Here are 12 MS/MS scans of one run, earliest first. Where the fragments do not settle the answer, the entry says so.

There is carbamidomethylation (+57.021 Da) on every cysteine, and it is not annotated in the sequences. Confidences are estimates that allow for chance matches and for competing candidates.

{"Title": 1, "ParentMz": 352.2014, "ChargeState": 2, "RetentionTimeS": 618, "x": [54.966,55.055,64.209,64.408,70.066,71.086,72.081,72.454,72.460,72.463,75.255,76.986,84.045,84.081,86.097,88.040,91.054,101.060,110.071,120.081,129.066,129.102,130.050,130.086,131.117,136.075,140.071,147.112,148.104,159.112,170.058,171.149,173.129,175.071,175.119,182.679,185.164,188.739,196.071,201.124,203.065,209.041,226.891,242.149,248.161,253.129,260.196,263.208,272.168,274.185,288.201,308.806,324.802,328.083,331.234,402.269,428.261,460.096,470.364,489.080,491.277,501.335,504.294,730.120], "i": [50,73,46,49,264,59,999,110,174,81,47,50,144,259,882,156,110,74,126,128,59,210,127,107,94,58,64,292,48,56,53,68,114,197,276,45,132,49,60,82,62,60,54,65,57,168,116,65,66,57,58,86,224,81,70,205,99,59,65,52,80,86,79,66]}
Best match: DSVAAIK
Reliability: 0.99
Competing matches: none in contention
Explained intensity: 45%
Backbone bonds with an ion: 5 of 6
Annotation: y1+ = 147.112, y2+ = 260.196, y3+ = 331.234, y4+ = 402.269, y5+ = 501.335, b2+ = 203.065, y1-H2O+ = 129.102, y1-NH3+ = 130.086, a1+ = 88.040, a2+ = 175.071, internal VAA = 242.149, V immonium = 72.081, K-NH3 immonium = 84.081, L/I immonium = 86.097

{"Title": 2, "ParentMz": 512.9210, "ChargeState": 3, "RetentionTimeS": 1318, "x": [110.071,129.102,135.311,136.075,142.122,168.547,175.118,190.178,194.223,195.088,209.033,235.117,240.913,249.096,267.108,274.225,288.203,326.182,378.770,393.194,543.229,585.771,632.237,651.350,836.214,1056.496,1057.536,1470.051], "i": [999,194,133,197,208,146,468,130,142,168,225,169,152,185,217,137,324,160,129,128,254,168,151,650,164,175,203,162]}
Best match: LTEHGYGQPHELR
Reliability: 0.90
Competing matches: none in contention
Explained intensity: 51%
Backbone bonds with an ion: 3 of 12
Annotation: y1+ = 175.118, y2+ = 288.203, y5+ = 651.350, y5++ = 326.182, internal HG = 195.088, internal PH = 235.117, internal EH = 267.108, H immonium = 110.071, Y immonium = 136.075

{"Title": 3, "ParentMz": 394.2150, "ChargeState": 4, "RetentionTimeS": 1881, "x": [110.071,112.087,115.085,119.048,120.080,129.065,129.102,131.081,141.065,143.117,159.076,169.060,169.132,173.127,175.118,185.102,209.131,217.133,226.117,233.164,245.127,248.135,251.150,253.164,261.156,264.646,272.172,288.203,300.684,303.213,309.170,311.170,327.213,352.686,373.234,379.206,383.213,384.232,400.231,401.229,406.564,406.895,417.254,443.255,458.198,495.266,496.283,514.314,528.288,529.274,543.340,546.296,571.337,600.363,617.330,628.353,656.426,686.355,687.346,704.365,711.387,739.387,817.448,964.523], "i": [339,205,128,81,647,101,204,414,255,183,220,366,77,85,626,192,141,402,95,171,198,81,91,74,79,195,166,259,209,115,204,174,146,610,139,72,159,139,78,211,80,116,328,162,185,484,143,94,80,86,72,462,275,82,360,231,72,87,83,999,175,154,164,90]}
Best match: EGGLRPFISAENKR
Reliability: 0.99
Competing matches: none in contention
Explained intensity: 63%
Backbone bonds with an ion: 9 of 13
Annotation: y1+ = 175.118, y2+ = 303.213, y3+ = 417.254, y3++ = 209.131, y4+ = 546.296, y5+ = 617.330, y5++ = 309.170, y6+ = 704.365, y6++ = 352.686, y7+ = 817.448, y8+ = 964.523, y10+++ = 406.564, y3-NH3+ = 400.231, y4-H2O+ = 528.288, y4-NH3+ = 529.274, y4-H2O++ = 264.646, y6-H2O+ = 686.355, b2-H2O+ = 169.060, b5-H2O+ = 495.266, b5-H2O++ = 248.135, b7-H2O+ = 739.387, a2+ = 159.076, internal PF-CO = 217.133, internal FI-CO = 233.164, internal PF = 245.127, internal FI = 261.156, internal GLR = 327.213, internal GGLR = 384.232, internal RPF = 401.229, internal LRPF = 514.314, R-NH3 immonium = 112.087, F immonium = 120.080, y10+++ 13C = 406.895

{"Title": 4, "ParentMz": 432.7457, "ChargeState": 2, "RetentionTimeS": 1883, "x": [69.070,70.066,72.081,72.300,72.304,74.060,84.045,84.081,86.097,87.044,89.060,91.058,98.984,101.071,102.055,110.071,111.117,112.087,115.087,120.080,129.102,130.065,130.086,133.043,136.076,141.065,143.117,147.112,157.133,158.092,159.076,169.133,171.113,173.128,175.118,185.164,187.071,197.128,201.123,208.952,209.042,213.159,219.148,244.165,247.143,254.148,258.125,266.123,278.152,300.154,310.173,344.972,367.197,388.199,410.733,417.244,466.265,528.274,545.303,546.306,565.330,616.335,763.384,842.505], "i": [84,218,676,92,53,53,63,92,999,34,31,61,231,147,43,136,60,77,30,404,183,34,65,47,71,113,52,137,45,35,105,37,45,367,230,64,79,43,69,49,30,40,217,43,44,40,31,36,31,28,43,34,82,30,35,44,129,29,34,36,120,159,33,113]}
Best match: ADIVVGYK
Reliability: 0.90
Competing matches: none in contention
Explained intensity: 41%
Backbone bonds with an ion: 6 of 7
Annotation: y1+ = 147.112, y2+ = 310.173, y3+ = 367.197, y4+ = 466.265, y5+ = 565.330, b2+ = 187.071, b3+ = 300.154, y1-H2O+ = 129.102, y1-NH3+ = 130.086, a2+ = 159.076, V immonium = 72.081, K-NH3 immonium = 84.081, L/I immonium = 86.097, Y immonium = 136.076

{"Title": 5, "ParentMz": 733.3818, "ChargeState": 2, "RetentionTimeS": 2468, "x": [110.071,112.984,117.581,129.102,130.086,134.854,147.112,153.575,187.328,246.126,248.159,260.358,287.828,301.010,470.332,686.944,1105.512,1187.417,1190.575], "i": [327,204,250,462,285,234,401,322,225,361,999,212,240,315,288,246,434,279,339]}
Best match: QRAESFLGESITK
Reliability: 0.90
Competing matches: none in contention
Explained intensity: 40%
Backbone bonds with an ion: 3 of 12
Annotation: y1+ = 147.112, y2+ = 248.159, b10+ = 1105.512, y1-H2O+ = 129.102, y1-NH3+ = 130.086

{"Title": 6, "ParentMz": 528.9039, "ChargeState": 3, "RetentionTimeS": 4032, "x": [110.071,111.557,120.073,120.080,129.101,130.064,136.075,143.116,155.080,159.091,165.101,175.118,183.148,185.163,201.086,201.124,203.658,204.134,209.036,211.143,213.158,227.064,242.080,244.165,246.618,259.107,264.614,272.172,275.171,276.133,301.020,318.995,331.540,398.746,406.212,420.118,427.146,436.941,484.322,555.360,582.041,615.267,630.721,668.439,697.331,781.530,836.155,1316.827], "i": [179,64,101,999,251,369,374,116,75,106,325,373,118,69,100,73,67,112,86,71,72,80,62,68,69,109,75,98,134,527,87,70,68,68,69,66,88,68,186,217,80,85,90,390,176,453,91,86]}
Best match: EDEAVAMAAGAYMAGK
Reliability: 0.90
Competing matches: none in contention
Explained intensity: 18%
Backbone bonds with an ion: 5 of 15
Annotation: y2+ = 204.134, y3+ = 275.171, y4+ = 406.212, y7+ = 697.331, b6+ = 615.267, y1-H2O+ = 129.101, b2-H2O+ = 227.064, b4-H2O+ = 427.146, Y immonium = 136.075
Looks chimeric with: FQILAPIVR, charge 2, m/z 528.83; its peaks: y1+ = 175.118, b2+ = 276.133, y4+ = 484.322, y5+ = 555.360, y6+ = 668.439, y7+ = 781.530

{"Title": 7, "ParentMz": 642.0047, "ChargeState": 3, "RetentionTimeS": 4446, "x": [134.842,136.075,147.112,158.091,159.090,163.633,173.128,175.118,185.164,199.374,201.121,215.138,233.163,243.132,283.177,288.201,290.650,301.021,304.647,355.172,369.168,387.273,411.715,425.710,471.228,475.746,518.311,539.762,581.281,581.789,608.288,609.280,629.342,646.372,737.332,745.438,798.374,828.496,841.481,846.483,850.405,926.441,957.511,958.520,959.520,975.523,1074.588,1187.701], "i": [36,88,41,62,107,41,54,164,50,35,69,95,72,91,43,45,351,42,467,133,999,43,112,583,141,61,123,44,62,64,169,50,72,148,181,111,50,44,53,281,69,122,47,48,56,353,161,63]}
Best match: NREAHELVETVQMVLR
Reliability: 0.99
Competing matches: none in contention
Explained intensity: 75%
Backbone bonds with an ion: 12 of 15
Annotation: y1+ = 175.118, y2+ = 288.201, y3+ = 387.273, y4+ = 518.311, y5+ = 646.372, y6+ = 745.438, y7+ = 846.483, y8+ = 975.523, y9+ = 1074.588, y10+ = 1187.701, b4+ = 471.228, b5+ = 608.288, b5++ = 304.647, b6+ = 737.332, b6++ = 369.168, b7+ = 850.405, b7++ = 425.710, b9++ = 539.762, y1-NH3+ = 158.091, y5-NH3+ = 629.342, y8-H2O+ = 957.511, b10-H2O++ = 581.281, internal TV-CO = 173.128, internal TV = 201.121, internal EL-CO = 215.138, internal EL = 243.132, y8-H2O+ 13C = 958.520, y8-H2O+ 13C2 = 959.520

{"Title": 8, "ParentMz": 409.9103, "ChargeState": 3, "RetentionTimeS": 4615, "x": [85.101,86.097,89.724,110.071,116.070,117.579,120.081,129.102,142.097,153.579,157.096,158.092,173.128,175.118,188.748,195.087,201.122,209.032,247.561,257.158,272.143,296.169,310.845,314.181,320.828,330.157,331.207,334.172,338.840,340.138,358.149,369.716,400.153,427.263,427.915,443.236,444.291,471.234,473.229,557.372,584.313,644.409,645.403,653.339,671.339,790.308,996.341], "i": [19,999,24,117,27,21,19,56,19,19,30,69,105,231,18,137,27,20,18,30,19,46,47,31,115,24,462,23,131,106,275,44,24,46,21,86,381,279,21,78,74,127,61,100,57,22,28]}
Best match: HGYLLSLLGVR
Reliability: 0.99
Competing matches: none in contention
Explained intensity: 82%
Backbone bonds with an ion: 8 of 10
Annotation: y1+ = 175.118, y3+ = 331.207, y4+ = 444.291, y5+ = 557.372, y6+ = 644.409, b2+ = 195.087, b3+ = 358.149, b4+ = 471.234, b5+ = 584.313, y1-NH3+ = 158.092, y2-NH3+ = 257.158, y3-NH3+ = 314.181, y4-NH3+ = 427.263, b3-H2O+ = 340.138, b6-H2O+ = 653.339, a3+ = 330.157, a4+ = 443.236, internal GV-CO = 129.102, internal GV = 157.096, internal LS-CO = 173.128, internal LS = 201.122, internal GYL = 334.172, L/I immonium = 86.097, H immonium = 110.071

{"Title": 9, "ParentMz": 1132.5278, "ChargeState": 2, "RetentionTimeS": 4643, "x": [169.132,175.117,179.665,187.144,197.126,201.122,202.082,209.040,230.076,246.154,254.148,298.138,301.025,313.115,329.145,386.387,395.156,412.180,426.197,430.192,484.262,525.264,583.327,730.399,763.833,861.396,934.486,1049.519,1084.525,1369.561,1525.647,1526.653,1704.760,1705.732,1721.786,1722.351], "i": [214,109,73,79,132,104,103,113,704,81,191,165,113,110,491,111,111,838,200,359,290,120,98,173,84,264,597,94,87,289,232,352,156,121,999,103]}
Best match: NDVTLPVGVCCDGFFVTHAR
Reliability: 0.99
Competing matches: none in contention
Explained intensity: 83%
Backbone bonds with an ion: 13 of 19
Annotation: y1+ = 175.117, y2+ = 246.154, y4+ = 484.262, y5+ = 583.327, y6+ = 730.399, y8+ = 934.486, y9+ = 1049.519, y11+ = 1369.561, y13+ = 1525.647, y15+ = 1721.786, y15++ = 861.396, b2+ = 230.076, b3+ = 329.145, b4+ = 430.192, y15-NH3+ = 1704.760, b4-H2O+ = 412.180, b5-H2O+ = 525.264, a2+ = 202.082, internal PV-CO = 169.132, internal PV = 197.126, internal VT = 201.122, internal PVG = 254.148, y13+ 13C = 1526.653

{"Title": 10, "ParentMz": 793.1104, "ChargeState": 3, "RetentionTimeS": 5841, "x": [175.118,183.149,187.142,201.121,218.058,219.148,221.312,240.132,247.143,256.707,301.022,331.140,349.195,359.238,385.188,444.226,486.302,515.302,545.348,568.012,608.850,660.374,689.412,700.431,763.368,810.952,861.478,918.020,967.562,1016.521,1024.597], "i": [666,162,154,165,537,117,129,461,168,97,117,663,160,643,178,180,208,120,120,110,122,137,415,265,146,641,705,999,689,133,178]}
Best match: GCLLVITGGEPLVRPDILDIAR
Reliability: 0.90
Competing matches: none in contention
Explained intensity: 67%
Backbone bonds with an ion: 10 of 21
Annotation: y1+ = 175.118, y3+ = 359.238, y6+ = 700.431, y12++ = 689.412, y15++ = 810.952, y16++ = 861.478, y17++ = 918.020, y18++ = 967.562, b2+ = 218.058, b3+ = 331.140, b4+ = 444.226

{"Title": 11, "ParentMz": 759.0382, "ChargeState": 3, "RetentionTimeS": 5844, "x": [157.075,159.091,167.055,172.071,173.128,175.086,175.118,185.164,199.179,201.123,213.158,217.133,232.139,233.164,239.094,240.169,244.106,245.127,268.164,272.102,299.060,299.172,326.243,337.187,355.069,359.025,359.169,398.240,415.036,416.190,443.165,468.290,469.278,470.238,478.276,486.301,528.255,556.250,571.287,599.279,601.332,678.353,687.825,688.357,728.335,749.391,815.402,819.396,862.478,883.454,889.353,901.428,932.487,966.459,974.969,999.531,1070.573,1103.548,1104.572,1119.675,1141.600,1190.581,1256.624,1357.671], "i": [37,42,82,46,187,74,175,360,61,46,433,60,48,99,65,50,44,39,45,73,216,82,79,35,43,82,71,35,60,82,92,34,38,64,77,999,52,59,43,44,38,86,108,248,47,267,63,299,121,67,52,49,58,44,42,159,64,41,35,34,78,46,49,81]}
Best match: SLGPFNPGIW[Oxidation]SGNIMSDPTLR
Reliability: 0.70
Competing matches: SLGPFNP[Oxidation]GIWSGNIMSDPTLR (confidence 0.30)
Same sequence; the site is what is uncertain.
Annotation (best match): y1+ = 175.118, y4+ = 486.301, y5+ = 601.332, y6+ = 688.357, y7+ = 819.396, y8+ = 932.487, y10+ = 1103.548, y11+ = 1190.581, b2+ = 201.123, b9+ = 883.454, y4-H2O+ = 468.290, y4-NH3+ = 469.278, y12-H2O++ = 687.825, b4-H2O+ = 337.187, b6-NH3+ = 599.279, a2+ = 173.128, internal LGP = 268.164, internal PFN = 359.169, internal GPFN = 416.190, internal PGIW[Oxidation] = 470.238, W immonium = 159.091

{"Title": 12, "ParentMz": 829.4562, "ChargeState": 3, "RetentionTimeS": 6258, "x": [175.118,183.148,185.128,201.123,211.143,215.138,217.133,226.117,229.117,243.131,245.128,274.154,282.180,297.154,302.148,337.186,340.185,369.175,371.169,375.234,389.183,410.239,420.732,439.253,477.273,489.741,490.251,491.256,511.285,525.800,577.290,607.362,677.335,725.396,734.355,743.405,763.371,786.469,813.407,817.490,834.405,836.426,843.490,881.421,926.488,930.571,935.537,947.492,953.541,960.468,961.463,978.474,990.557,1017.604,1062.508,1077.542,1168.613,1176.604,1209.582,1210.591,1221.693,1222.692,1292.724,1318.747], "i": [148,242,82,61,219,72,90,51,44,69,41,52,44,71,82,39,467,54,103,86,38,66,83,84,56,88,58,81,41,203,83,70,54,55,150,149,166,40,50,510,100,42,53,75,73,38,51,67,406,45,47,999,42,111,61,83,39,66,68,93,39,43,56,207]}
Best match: LEPGAALTSSQLPGFSLPLATLFR
Reliability: 0.90
Competing matches: none in contention
Explained intensity: 30%
Backbone bonds with an ion: 8 of 23
Annotation: y1+ = 175.118, y7+ = 817.490, y8+ = 930.571, y9+ = 1017.604, y11+ = 1221.693, y12+ = 1318.747, b2+ = 243.131, b3+ = 340.185, b12+ = 1168.613, a2+ = 215.138, internal PGA = 226.117, internal PLA = 282.180, internal PGAA = 297.154, internal PGF = 302.148, internal PGFS = 389.183, internal PGAAL = 410.239, internal PGAALT = 511.285, y11+ 13C = 1222.692

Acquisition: Organism(s): Nitrospira moscoviensis. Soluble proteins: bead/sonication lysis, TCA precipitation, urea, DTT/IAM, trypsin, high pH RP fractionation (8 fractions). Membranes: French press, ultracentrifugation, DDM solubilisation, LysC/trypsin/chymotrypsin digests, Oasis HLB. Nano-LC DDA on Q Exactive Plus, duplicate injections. Recorded for this sample: run type: fraction series; strain: M-1; genome: NZ_CP011801.1; material: cells; medium: NOB mineral salts medium with nitrite; setting: membrane bioreactor, steady state; extract: soluble protein fraction, high pH reversed-phase fractionated; fraction: high pH fraction 8. Digestion of the proteins employed trypsin.